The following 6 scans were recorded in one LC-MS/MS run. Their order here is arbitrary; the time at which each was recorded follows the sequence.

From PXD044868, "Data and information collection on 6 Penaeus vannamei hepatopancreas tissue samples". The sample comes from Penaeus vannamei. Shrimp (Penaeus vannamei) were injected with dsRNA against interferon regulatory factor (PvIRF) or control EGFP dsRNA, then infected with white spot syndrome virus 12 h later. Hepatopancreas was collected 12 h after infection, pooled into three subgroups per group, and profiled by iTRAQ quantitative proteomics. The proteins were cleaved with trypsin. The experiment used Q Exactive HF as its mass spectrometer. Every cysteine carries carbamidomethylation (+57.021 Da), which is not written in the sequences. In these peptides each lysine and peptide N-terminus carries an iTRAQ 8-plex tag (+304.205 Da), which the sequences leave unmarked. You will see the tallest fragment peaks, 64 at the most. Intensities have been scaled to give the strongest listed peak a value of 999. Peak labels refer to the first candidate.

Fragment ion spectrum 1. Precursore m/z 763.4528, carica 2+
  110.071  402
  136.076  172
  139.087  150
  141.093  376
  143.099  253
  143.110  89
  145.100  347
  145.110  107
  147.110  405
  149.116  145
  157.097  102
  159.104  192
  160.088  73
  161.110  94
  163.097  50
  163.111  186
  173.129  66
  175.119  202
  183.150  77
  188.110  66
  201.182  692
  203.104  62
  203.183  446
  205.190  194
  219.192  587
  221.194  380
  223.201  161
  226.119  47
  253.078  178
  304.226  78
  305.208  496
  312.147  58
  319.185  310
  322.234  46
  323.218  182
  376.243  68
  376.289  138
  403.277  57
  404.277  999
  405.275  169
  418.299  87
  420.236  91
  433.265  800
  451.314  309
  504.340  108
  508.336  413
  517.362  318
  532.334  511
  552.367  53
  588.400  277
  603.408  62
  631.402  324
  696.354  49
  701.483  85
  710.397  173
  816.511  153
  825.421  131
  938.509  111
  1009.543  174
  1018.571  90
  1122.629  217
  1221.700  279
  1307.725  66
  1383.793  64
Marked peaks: 451.314 y(1)+ +K, 508.336 y(2)+ +G, 710.397 y(4)+ +SD, 825.421 y(5)+ +D, 938.509 y(6)+ +L, 1009.543 y(7)+ +A, 1122.629 y(8)+ +I, 404.277 b(1)+ +V, 517.362 b(2)+ +I, 588.400 b(3)+ +A, 701.483 b(4)+ +L, 816.511 b(5)+ +D, 1018.571 b(7)+ +SD, 376.289 a(1)+
Top hit: VIALDSDGK 99%
RT: 35.5 min

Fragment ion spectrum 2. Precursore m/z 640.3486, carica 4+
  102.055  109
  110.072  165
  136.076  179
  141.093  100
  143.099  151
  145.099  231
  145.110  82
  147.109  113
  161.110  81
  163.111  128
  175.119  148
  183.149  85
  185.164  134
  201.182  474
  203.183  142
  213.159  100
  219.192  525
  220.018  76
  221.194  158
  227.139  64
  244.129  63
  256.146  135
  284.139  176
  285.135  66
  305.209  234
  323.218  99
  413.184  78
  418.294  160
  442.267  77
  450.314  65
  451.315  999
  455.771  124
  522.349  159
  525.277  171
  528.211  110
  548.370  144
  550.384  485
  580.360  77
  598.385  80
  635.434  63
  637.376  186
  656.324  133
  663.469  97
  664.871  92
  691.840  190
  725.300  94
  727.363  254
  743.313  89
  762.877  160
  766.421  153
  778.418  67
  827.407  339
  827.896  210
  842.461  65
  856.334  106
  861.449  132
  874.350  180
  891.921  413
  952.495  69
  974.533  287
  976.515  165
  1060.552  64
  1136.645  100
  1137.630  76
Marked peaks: 451.315 y(1)+ +K, 550.384 y(2)+ +V, 663.469 y(3)+ +I, 442.267 b(1)+ +H, 656.324 b(9)++, 691.840 b(10)++ +A, 727.363 b(11)++ +A, 762.877 b(12)++ +A, 827.407 b(13)++ +E, 891.921 b(14)++ +E, 976.515 y(16)-H2O++, 842.461 b(5)-NH3+, 102.055 immonium E, 110.072 immonium H, 305.209 tag ion
Top hit: HFAAQEGHEAAAEELIVK 99%
RT: 34.1 min

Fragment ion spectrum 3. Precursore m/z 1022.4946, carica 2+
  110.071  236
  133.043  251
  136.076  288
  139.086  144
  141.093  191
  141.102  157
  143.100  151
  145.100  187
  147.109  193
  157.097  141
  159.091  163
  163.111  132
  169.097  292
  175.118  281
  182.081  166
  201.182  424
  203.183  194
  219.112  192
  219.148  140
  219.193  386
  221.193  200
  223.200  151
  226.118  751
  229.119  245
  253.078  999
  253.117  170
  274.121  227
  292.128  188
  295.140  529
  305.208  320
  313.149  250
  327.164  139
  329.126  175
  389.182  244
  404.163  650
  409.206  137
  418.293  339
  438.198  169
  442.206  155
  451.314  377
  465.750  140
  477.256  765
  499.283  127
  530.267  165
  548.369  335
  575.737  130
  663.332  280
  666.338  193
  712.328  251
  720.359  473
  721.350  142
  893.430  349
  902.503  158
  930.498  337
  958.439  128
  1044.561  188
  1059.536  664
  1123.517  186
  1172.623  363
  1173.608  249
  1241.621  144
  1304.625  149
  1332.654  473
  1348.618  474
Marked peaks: 182.081 y(1)+ +Y, 253.117 y(2)+ +A, 712.328 y(7)+, 477.256 b(2)+ +GD, 663.332 b(3)+ +W, 720.359 b(4)+ +G, 930.498 b(6)+ +PI, 1059.536 b(7)+ +E, 1172.623 b(8)+ +L, 1332.654 b(9)+ +C, 902.503 a(6)+, 226.118 PAG internal, 292.128 GSF internal, 313.149 PAGS internal, 329.126 CPA internal, 133.043 immonium C(cam), 136.076 immonium Y, 159.091 immonium W
Top hit: GDWGPIELCPAGSFAY 99%
RT: 55.5 min

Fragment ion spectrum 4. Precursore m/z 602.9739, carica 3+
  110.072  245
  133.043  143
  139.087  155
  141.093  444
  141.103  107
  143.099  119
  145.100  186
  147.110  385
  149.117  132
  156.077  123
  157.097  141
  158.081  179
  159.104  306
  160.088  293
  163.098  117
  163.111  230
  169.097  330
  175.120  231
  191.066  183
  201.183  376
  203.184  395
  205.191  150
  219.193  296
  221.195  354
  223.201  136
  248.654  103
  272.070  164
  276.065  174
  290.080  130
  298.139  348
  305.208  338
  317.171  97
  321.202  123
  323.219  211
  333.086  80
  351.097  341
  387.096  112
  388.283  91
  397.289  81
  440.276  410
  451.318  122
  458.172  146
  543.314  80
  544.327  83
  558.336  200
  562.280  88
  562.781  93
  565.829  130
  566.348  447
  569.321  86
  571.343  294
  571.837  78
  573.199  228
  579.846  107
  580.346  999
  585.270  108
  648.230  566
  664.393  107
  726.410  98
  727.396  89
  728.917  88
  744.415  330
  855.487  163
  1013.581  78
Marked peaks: 191.066 y(2)+ +DG, 351.097 y(3)+ +C, 648.230 y(6)+ +PAE, 569.321 b(2)+ +YT, 727.396 b(4)+ +GT, 580.346 b(5)++ +K, 664.393 b(7)++ +PA, 728.917 b(8)++ +E, 333.086 y(3)-H2O+, 571.343 b(5)-H2O++, 571.837 b(5)-NH3++, 440.276 a(1)+, 298.139 PAE internal, 458.172 PAEC internal, 573.199 PAECD internal, 133.043 immonium C(cam)
Top hit: YTGTKPAECDG 99%
RT: 18.9 min

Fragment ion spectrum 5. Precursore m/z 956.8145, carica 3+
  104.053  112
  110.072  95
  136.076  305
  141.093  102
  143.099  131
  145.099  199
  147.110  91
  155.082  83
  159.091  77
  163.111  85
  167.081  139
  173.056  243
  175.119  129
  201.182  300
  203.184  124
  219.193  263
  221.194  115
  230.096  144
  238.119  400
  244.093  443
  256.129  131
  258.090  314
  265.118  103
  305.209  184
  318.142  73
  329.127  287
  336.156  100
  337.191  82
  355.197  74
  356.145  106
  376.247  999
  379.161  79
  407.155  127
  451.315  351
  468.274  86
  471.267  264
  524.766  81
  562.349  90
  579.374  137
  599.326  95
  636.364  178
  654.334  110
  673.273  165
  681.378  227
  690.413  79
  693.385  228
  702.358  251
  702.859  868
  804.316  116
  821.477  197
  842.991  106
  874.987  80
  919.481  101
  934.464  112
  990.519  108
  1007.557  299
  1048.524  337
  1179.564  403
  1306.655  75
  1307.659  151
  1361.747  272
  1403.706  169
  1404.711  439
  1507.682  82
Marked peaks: 451.315 y(1)+ +K, 579.374 y(2)+ +Q, 821.477 y(4)+ +NQ, 1007.557 y(5)+ +W, 1361.747 y(9)+, 681.378 y(9)++, 376.247 b(1)+ +A, 636.364 b(3)+ +PY, 693.385 b(4)+ +G, 919.481 b(6)+ +PE, 1048.524 b(7)+ +E, 1179.564 b(8)+ +M, 1507.682 b(11)+ +PCA, 562.349 y(2)-NH3+, 690.413 y(3)-NH3+, 238.119 PGT-H2O internal, 256.129 PGT internal, 318.142 PYG internal, 329.127 PCA internal, 355.197 PGTV internal, 356.145 PEE internal, 104.053 immonium M, 136.076 immonium Y, 159.091 immonium W, 305.209 tag ion
Top hit: APYGPEEMPCAPGTVWNQQK 99%
RT: 41.7 min

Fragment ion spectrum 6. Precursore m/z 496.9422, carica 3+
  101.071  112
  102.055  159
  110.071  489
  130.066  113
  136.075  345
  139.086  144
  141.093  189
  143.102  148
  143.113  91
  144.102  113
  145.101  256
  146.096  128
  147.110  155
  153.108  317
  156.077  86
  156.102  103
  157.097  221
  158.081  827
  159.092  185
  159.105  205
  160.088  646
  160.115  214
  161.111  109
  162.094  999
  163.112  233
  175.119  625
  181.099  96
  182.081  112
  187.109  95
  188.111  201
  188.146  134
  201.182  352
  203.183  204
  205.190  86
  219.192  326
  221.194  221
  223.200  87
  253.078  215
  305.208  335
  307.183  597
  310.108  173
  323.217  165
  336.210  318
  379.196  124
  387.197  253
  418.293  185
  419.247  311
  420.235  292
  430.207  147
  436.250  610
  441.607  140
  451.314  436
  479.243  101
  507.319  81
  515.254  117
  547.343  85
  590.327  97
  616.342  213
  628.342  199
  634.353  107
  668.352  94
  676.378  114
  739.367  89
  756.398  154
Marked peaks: 175.119 y(1)+ +R, 387.197 y(3)+ +PD, 515.254 y(4)+ +Q, 628.342 y(5)+ +I, 756.398 y(6)+ +Q, 436.250 b(1)+ +M, 634.353 b(3)+ +PT, 739.367 y(6)-NH3+, 616.342 b(3)-H2O+, 101.071 immonium Q
Top hit: MPTVQIQPDR 99%
RT: 34.2 min